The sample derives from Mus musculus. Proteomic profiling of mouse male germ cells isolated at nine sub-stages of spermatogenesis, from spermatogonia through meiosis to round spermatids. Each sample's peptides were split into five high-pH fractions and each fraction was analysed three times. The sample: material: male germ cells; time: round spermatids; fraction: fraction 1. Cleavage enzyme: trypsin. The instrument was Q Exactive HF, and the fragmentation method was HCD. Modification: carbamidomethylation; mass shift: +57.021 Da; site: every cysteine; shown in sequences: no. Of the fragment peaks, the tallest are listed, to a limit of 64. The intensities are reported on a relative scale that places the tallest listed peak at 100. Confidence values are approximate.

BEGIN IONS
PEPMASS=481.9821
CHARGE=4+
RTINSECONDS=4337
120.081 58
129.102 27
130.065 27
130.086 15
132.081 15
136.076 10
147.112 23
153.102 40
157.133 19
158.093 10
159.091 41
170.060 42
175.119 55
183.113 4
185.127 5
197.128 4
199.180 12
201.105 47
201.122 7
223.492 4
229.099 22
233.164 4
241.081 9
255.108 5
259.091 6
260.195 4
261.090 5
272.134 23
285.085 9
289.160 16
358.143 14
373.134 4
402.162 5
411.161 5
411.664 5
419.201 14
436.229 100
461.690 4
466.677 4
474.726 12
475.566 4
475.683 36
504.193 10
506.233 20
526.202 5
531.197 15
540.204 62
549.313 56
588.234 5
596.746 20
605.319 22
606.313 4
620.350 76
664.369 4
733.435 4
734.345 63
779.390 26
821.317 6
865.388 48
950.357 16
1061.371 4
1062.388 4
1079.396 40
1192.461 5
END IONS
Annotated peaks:
| m/z | ion |
|---|---|
| 175.119 | y(1)+ +R |
| 289.160 | y(2)+ +N |
| 436.229 | y(3)+ +F |
| 549.313 | y(4)+ +I |
| 620.350 | y(5)+ +A |
| 733.435 | y(6)+ +L |
| 504.193 | b(4)+ |
| 821.317 | b(7)+ +TSE |
| 411.161 | b(7)++ |
| 950.357 | b(8)+ +E |
| 475.683 | b(8)++ |
| 1079.396 | b(9)+ +E |
| 540.204 | b(9)++ |
| 596.746 | b(10)++ +L |
| 158.093 | y(1)-NH3+ |
| 272.134 | y(2)-NH3+ |
| 419.201 | y(3)-NH3+ |
| 466.677 | b(8)-H2O++ |
| 531.197 | b(9)-H2O++ |
| 588.234 | b(10)-NH3++ |
| 157.133 | internal-LA-CO |
| 185.127 | internal-LA |
| 241.081 | internal-EE-H2O |
| 259.091 | internal-EE |
| 120.081 | immonium F |
| 411.664 | b(7)++ isotope |
Best match: NDHHTSEEELLAIFNR [99%]
Modified residues: none; Formula: C82H125N25O29; Matched intensity: 52%; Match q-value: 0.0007; Protein: Cell growth-regulating nucleolar protein (Lyar, Q08288); Location: 354-369; Organism: Mus musculus; Neutral mass: 1923.899 Da; Cleavage: one end was not made by the enzyme; Stretches of unproven order: N1-H4, T5-E7